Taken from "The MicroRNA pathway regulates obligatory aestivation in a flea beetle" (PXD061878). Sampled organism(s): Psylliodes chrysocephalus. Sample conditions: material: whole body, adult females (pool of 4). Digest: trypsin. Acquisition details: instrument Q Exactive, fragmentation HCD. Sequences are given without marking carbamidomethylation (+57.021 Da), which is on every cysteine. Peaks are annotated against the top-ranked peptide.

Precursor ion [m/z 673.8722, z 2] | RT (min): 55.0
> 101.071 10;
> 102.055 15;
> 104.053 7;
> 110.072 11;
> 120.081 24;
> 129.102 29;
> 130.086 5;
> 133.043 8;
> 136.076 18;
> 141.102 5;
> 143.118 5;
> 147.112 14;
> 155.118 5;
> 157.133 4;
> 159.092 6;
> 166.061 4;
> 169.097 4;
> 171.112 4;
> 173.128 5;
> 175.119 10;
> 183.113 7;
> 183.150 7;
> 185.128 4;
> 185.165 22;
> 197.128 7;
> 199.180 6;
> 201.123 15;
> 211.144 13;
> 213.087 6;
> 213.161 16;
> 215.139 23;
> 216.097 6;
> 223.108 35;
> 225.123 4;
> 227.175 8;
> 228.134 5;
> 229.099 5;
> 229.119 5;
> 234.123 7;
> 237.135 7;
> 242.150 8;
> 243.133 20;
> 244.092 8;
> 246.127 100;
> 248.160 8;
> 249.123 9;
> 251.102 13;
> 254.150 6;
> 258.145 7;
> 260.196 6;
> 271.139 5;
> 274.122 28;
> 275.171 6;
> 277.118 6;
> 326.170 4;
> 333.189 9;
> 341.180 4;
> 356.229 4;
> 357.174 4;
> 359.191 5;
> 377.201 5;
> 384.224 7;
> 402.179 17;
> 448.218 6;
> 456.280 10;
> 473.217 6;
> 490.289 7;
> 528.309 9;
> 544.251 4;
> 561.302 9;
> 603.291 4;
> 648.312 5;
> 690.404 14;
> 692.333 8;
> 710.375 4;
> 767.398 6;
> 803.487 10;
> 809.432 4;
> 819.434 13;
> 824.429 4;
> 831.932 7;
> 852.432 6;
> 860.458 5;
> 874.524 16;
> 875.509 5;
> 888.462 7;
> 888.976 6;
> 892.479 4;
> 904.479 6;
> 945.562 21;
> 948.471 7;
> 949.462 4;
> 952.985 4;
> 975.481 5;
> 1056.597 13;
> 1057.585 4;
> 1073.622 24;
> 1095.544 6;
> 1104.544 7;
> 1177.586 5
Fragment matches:
- y1 +K, 147.112
- y2 +T, 248.160
- y3 +E, 377.201
- y4 +L, 490.289
- y6 +SL, 690.404
- y7 +I, 803.487
- y8 +A, 874.524
- y9 +A, 945.562
- y10 +Q, 1073.622
- b2 +CI, 274.122
- b3 +Q, 402.179
- b4 +A, 473.217
- b5 +A, 544.251
- y1-18, 129.102
- y1-17, 130.086
- y3-18, 359.191
- y10-17, 1056.597
- y10-18(2+), 528.309
- a1, 133.043
- a2, 246.127
- internal QAA, 271.139
- internal IQAA, 384.224
- immonium Q, 101.071
- immonium E, 102.055
Peptide matches:
1. CIQAAISLLETK, confident, 99%
Precursor mass error: +1.7 ppm; Matched intensity: 39%; Bond coverage: 9 of 11; Protein: BAG domain-containing protein (PSYICH_LOCUS7888, A0A9P0GF97); Location: 411-422; Organism: Psylliodes chrysocephalus; Measured neutral mass: 1345.730 Da; Order not fixed by the main ion series: C1-I2, S7-L8